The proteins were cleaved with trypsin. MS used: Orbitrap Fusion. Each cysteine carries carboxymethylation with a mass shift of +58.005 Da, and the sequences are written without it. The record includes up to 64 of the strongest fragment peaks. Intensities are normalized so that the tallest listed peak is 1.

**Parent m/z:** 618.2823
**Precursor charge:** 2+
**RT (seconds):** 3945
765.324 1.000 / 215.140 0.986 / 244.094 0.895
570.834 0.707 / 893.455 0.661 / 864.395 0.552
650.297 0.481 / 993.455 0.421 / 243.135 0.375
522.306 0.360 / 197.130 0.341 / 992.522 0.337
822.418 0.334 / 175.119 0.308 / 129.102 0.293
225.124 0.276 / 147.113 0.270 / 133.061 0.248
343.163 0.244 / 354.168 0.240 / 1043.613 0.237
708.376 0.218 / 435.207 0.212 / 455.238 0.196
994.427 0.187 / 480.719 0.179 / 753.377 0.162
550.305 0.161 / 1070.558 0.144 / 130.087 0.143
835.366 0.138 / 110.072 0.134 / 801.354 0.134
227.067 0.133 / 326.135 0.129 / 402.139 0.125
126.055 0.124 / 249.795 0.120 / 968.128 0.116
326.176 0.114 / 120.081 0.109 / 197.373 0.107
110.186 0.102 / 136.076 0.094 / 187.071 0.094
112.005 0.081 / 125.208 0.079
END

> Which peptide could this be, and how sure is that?
  ELEVDSQCVR [0.99]

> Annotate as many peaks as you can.
y6 765.32; a2 215.14; y7 864.40; y5 650.30; b2 243.14; y1 175.12; b2-18 225.12; b3-18 354.17; y3 435.21
Probable second peptide in the scan: DQVANSAFVER, 2+, precursor 618.30. Ions: b2 244.09; b3 343.16; y4 550.31; y6 708.38; y7 822.42; y8 893.46; y9 992.52